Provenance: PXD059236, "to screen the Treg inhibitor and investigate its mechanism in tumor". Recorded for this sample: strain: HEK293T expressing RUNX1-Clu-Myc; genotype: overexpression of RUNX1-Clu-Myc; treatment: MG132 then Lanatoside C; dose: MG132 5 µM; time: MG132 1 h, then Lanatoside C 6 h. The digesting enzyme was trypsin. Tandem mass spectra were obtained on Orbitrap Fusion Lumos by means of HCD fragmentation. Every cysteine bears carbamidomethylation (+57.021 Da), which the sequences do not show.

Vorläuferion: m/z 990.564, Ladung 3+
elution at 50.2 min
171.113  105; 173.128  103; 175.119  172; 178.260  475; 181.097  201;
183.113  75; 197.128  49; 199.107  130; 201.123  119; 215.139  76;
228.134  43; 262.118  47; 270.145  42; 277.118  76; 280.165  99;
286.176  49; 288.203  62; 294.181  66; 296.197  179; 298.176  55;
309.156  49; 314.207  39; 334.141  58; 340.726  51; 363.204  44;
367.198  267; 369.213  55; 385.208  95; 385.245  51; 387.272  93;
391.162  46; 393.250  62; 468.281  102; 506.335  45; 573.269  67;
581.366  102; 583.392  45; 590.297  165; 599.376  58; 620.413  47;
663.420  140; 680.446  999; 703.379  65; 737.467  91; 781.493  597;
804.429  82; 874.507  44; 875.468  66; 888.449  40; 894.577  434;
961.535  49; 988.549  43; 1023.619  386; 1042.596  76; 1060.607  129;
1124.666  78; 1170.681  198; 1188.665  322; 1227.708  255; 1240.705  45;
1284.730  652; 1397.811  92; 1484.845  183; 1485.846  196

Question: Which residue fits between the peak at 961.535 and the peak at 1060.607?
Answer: Between the peaks lies a gap of 99.072, matching valine (V), for which the residue mass is 99.068.

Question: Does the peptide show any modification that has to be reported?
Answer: Yes, it carries oxidation on M8.

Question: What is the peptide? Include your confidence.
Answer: VTLATLKM[+15.9949]SVQPTVSLGGFEITPPVVLR - 99%

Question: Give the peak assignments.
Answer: 171.113 -> int LG; 173.128 -> a(2); 175.119 -> y(1); 181.097 -> int PT-H2O; 183.113 -> b(2)-H2O; 197.128 -> int PV; 199.107 -> int PT; 201.123 -> b(2); 215.139 -> int TL; 228.134 -> int VQ; 262.118 -> int GGF; 277.118 -> int FE; 280.165 -> int PTV-H2O; 286.176 -> int TLA; 288.203 -> y(2); 294.181 -> int PPV; 296.197 -> b(3)-H2O; 298.176 -> int PTV; 314.207 -> b(3); 334.141 -> int M[+15.9949]SV; 340.726 -> y(6)^2+; 385.208 -> int PTVS; 385.245 -> b(4); 387.272 -> y(3); 391.162 -> int GGFE; 393.250 -> int PPVV; 468.281 -> b(5)-H2O; 506.335 -> int PPVVL; 581.366 -> b(6)-H2O; 583.392 -> y(5); 599.376 -> b(6); 663.420 -> y(6)-NH3; 680.446 -> y(6); 781.493 -> y(7); 874.507 -> b(8); 894.577 -> y(8); 961.535 -> b(9); 1023.619 -> y(9); 1042.596 -> b(10)-H2O; 1060.607 -> b(10); 1124.666 -> b(11)-CH4SO; 1170.681 -> y(10); 1188.665 -> b(11); 1227.708 -> y(11); 1284.730 -> y(12); 1397.811 -> y(13); 1484.845 -> y(14); 1485.846 -> b(14)

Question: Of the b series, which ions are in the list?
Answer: b2, b3, b4, b6, b8, b9, b10, b11 and b14.

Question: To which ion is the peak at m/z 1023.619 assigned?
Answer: The signal at m/z 1023.619 corresponds to y(9), namely the last 9 residues (EITPPVVLR), charge 1+.

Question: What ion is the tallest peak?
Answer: m/z 680.446 = y(6); the last 6 residues (PPVVLR), charge 1+.